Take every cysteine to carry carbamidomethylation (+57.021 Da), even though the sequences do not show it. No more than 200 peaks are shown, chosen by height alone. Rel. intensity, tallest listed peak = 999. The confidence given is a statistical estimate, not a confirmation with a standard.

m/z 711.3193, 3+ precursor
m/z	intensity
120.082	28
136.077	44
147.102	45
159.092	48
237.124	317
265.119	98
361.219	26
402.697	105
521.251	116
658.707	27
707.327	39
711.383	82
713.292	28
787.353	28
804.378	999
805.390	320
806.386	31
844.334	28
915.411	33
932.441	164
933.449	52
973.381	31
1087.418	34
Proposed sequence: TYFDWMENIQPWCVSR
Reliability: almost certain, 99%
Other candidates: -
Chemical formula: C97H134N24O27S2; Monoisotopic mass: 2130.9292 Da; Share of listed intensity explained: 81%; Bond coverage: 10 of 15; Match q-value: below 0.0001; Protein: Valine--tRNA ligase (valS, Q57DG5); Position in protein: 416-431; Measured neutral mass: 2130.936 Da; Order taken from the database: T1-Y2, F3-W5, V14-R16
Peak assignments: immonium F = 120.082, immonium Y = 136.077, immonium W = 159.092, a2 = 237.124, b2 = 265.119, y3 = 361.219, y6++ = 402.697, y4 = 521.251, y5 = 707.327, b5 = 713.292, y6-NH3 = 787.353, y6 = 804.378, b6 = 844.334, y7-NH3 = 915.411, y7 = 932.441, y7 M+1 = 933.449, b7 = 973.381, b8 = 1087.418

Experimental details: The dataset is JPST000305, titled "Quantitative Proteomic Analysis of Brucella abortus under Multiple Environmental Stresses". Sampled organism(s): Brucella abortus. Brucella abortus was exposed for 3 h to seven single stresses (serum, nutrient starvation, acid/heat/salt/osmotic, peroxide/nitric oxide, oxygen deficiency, iron limitation, polymyxin B) and a combined multi-stress, then compared with a control grown in tryptic soy broth. Label-free proteomics quantified the proteome changes, with two biological and two technical replicates per condition. Sample details: strain: 104-M; material: cells. Digestion enzyme: trypsin. Instrument = Q Exactive.